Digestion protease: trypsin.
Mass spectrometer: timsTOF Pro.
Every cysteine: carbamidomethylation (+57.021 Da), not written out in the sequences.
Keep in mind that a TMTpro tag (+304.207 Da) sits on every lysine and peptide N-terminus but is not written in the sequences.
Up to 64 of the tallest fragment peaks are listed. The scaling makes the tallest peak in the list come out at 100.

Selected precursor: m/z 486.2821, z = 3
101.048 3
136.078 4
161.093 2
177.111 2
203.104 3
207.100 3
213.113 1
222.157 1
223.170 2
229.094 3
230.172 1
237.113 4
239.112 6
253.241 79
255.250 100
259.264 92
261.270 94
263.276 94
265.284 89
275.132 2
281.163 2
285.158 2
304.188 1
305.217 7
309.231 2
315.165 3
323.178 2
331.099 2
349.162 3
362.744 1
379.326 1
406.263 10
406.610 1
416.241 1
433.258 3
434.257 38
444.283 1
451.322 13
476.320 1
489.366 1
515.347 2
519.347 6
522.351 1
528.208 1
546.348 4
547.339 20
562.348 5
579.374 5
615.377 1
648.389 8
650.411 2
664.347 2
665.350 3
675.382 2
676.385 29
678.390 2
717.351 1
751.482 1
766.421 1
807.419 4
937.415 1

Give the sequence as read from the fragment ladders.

From precursor m/z 486.2821 and charge 3+, the neutral mass comes to 1455.824 Da.

With water plus a proton (19.018) as the starting point, the y ladder from the C-terminus reads:
y1 451.322: +432.304 = K(+304.21)
y2 579.374: +128.052 = Q
y3 650.411: +71.037 = A
Going from the last y ion to the whole peptide (MH+): 806.42 = a gap (residues unknown)

b series, read from the N-terminus, starting from a proton (1.007):
b1 434.257: +433.250 = E with the terminal +304.21
b2 547.339: +113.082 = L/I
b3 676.385: +129.046 = E
b4 807.419: +131.034 = M
Difference between MH+ less water and the last b ion: 631.40 = a gap (residues unknown)

The match is the peptide EIEMAQK. Its calculated mass is 1455.825 Da. These steps cannot tell L from I.

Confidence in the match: 98%
Labelled peaks: 406.263 = a1; 434.257 = b1; 451.322 = y1; 519.347 = a2; 547.339 = b2; 562.348 = y2-17; 579.374 = y2; 648.389 = a3; 650.411 = y3; 676.385 = b3; 807.419 = b4